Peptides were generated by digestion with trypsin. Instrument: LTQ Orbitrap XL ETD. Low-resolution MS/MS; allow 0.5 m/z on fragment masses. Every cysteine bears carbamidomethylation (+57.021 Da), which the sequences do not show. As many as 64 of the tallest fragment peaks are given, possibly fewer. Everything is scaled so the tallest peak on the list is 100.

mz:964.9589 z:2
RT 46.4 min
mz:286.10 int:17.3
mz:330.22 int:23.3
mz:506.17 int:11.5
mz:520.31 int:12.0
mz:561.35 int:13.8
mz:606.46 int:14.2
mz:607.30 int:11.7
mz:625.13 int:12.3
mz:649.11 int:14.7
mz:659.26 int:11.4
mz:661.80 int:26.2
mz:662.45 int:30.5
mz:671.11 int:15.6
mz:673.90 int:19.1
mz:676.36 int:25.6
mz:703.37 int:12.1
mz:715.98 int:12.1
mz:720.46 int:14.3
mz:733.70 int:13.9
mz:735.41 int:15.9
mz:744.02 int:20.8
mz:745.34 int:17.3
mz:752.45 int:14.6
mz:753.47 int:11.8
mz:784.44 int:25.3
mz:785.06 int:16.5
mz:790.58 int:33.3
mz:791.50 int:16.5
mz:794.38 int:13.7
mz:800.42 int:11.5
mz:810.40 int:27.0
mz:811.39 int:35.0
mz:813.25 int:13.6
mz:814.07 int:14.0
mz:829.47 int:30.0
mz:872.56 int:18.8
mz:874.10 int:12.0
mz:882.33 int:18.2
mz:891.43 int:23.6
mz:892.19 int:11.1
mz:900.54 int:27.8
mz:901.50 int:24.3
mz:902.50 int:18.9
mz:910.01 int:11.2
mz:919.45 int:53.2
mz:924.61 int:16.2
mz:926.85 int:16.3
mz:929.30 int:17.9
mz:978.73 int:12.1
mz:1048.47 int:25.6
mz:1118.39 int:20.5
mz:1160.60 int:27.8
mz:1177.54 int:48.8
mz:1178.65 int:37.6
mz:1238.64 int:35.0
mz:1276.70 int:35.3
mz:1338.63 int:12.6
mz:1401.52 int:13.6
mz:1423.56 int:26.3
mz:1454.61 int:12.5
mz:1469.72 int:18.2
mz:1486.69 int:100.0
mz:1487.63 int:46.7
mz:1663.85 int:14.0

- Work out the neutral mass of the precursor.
  1927.903 Da, where the mass equals 2 times (m/z − 1.00728).

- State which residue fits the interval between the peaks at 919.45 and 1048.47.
  The interval measures 129.02 and matches glutamate (E), residue mass 129.04.

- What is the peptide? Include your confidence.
  EEALPIVEEEQRQETE
Match confidence: secure, 99%

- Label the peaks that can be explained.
  506.17 [y4], 662.45 [y5], 790.58 [y6], 919.45 [y7], 1048.47 [y8], 1177.54 [y9], 1276.70 [y10], 1486.69 [y12], 744.02 [y12^2], 800.42 [y13^2], 900.54 [y15^2], 330.22 [b3], 752.45 [b7], 1423.56 [b12], 1160.60 [y9-NH3], 1469.72 [y12-NH3], 1663.85 [b14-NH3], 891.43 [b15^2 or y15-H2O^2], 791.50 [y6 13C], 1178.65 [y9 13C], 1487.63 [y12 13C]

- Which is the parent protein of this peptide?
  Retrotransposon hot spot (RHS) protein (TCDM_10230, V5BCL4), residues 596 to 611.

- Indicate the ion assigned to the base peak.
  The peak at m/z 1486.69 is y12: the last 12 residues (PIVEEEQRQETE), charge 1+.

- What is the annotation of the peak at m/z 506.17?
  The peak at m/z 506.17 is y4: the last 4 residues (QETE), charge 1+.